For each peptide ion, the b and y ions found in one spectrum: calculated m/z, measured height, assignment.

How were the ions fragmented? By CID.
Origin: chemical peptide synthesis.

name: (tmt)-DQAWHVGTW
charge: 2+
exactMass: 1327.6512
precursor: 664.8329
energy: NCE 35
ms2:
  205.097: 2  # y1
  306.145: 3  # y2
  345.197: 8  # b1
  363.166: 1  # y3
  434.219: 100  # b5(2+)
  462.235: 7  # y4
  473.256: 3  # b2
  483.753: 52  # b6(2+)
  512.264: 35  # b7(2+)
  544.293: 9  # b3
  562.788: 49  # b8(2+)
  599.294: 15  # y5
  730.372: 35  # b4
  785.373: 3  # y6
  856.410: 1  # y7
  867.431: 44  # b5
  966.500: 14  # b6
  984.469: 2  # y8
  1023.521: 3  # b7

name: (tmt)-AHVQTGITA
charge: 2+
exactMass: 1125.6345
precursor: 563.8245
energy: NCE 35
ms2:
  191.103: 4  # y2
  333.200: 7  # b4(2+)
  383.724: 7  # b5(2+)
  412.235: 84  # b6(2+)
  438.266: 4  # b2
  462.256: 5  # y5
  468.777: 100  # b7(2+)
  519.301: 63  # b8(2+)
  537.335: 9  # b3
  590.314: 2  # y6
  665.393: 16  # b4
  766.441: 4  # b5
  823.462: 5  # b6
  936.546: 10  # b7

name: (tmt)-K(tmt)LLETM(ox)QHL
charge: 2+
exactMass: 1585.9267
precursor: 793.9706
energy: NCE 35
ms2:
  269.161: 8  # y2
  397.219: 1  # y3
  471.823: 2  # b4(2+)
  522.347: 2  # b5(2+)
  544.255: 2  # y4
  587.428: 9  # b1
  595.865: 3  # b6(2+)
  645.302: 15  # y5
  659.894: 24  # b7(2+)
  700.512: 5  # b2
  728.423: 100  # b8(2+)
  774.345: 5  # y6
  813.596: 9  # b3
  887.429: 4  # y7
  942.639: 24  # b4
  1000.513: 5  # y8
  1043.687: 6  # b5
  1190.722: 5  # b6
  1318.781: 12  # b7

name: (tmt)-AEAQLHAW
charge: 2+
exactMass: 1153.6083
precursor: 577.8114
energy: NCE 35
ms2:
  276.134: 3  # y2
  413.193: 7  # y3
  430.250: 3  # b2
  440.248: 100  # b6(2+)
  475.766: 86  # b7(2+)
  501.287: 1  # b3
  526.277: 2  # y4
  629.346: 12  # b4
  725.373: 2  # y6
  742.430: 40  # b5
  879.489: 7  # b6

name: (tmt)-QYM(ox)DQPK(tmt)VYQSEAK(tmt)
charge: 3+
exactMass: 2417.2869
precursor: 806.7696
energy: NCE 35
ms2:
  358.229: 12  # b1
  376.276: 9  # y1
  447.313: 24  # y2
  521.292: 6  # b2
  576.355: 6  # y3
  663.387: 18  # y4
  683.365: 18  # b7(2+)
  705.922: 6  # y8(2+)
  732.900: 27  # b8(2+)
  754.448: 55  # y9(2+)
  783.354: 67  # b4
  791.446: 18  # y5
  818.477: 100  # y10(2+)
  875.991: 9  # y11(2+)
  878.461: 12  # b10(2+)
  911.413: 6  # b5
  921.977: 6  # b11(2+)
  949.508: 6  # y12(2+)
  954.509: 39  # y6
  986.498: 18  # b12(2+)
  1022.017: 9  # b13(2+)
  1031.040: 12  # y13(2+)
  1053.578: 12  # y7
  1464.792: 3  # b8

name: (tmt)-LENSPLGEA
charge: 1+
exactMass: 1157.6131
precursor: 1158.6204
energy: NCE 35
ms2:
  343.254: 4  # b1
  472.297: 21  # b2
  486.256: 4  # y5
  573.288: 2  # y6
  586.340: 28  # b3
  673.372: 61  # b4
  770.425: 5  # b5
  816.373: 1  # y8
  883.509: 35  # b6
  940.530: 30  # b7
  1069.573: 100  # b8

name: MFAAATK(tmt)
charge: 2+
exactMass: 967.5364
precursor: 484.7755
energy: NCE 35
ms2:
  279.116: 17  # b2
  345.721: 10  # y5(2+)
  350.153: 32  # b3
  376.276: 48  # y1
  419.255: 7  # y6(2+)
  421.190: 30  # b4
  477.323: 100  # y2
  492.228: 16  # b5
  548.361: 58  # y3
  593.275: 16  # b6
  619.398: 30  # y4
  690.435: 36  # y5
  837.503: 1  # y6

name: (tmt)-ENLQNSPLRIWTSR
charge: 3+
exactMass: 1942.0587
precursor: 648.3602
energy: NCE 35
ms2:
  262.151: 8  # y2
  359.213: 27  # b1
  363.199: 15  # y3
  409.735: 4  # y6(2+)
  466.277: 8  # y7(2+)
  473.256: 85  # b2
  514.804: 27  # y8(2+)
  549.278: 62  # y4
  558.320: 42  # y9(2+)
  586.340: 69  # b3
  615.341: 15  # y10(2+)
  641.359: 31  # b9(2+)
  662.362: 54  # y5
  679.370: 19  # y11(2+)
  697.901: 31  # b10(2+)
  714.398: 81  # b4
  735.912: 31  # y12(2+)
  790.941: 69  # b11(2+)
  792.934: 100  # y13(2+)
  818.463: 4  # y6
  828.441: 54  # b5
  841.465: 69  # b12(2+)
  884.981: 92  # b13(2+)
  915.473: 50  # b6
  1012.526: 42  # b7
  1125.610: 8  # b8

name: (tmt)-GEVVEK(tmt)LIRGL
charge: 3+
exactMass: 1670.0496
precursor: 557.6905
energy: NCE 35
ms2:
  345.224: 9  # y3
  416.234: 22  # b2
  458.309: 9  # y4
  464.829: 65  # y6(2+)
  515.303: 26  # b3
  529.350: 9  # y7(2+)
  550.839: 65  # b6(2+)
  571.393: 9  # y5
  578.884: 9  # y8(2+)
  607.381: 100  # b7(2+)
  614.371: 13  # b4
  628.419: 26  # y9(2+)
  663.924: 70  # b8(2+)
  692.940: 13  # y10(2+)
  743.414: 26  # b5

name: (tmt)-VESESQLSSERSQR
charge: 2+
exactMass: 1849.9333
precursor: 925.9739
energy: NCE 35
ms2:
  303.178: 3  # y2
  329.239: 26  # b1
  390.210: 39  # y3
  458.281: 71  # b2
  545.313: 26  # b3
  546.311: 48  # y4
  589.300: 19  # y10(2+)
  674.356: 100  # b4
  675.353: 32  # y5
  697.337: 65  # y12(2+)
  731.373: 16  # b11(2+)
  761.388: 35  # b5
  762.385: 19  # y6
  774.889: 13  # b12(2+)
  838.918: 84  # b13(2+)
  849.417: 29  # y7
  889.446: 52  # b6
  962.501: 10  # y8
  1002.531: 52  # b7
  1089.562: 29  # b8
  1090.560: 16  # y9
  1176.595: 10  # b9
  1177.592: 61  # y10
  1305.637: 61  # b10
  1306.635: 32  # y11
  1393.667: 26  # y12
  1461.738: 16  # b11
  1522.709: 6  # y13
  1548.770: 6  # b12
  1676.829: 32  # b13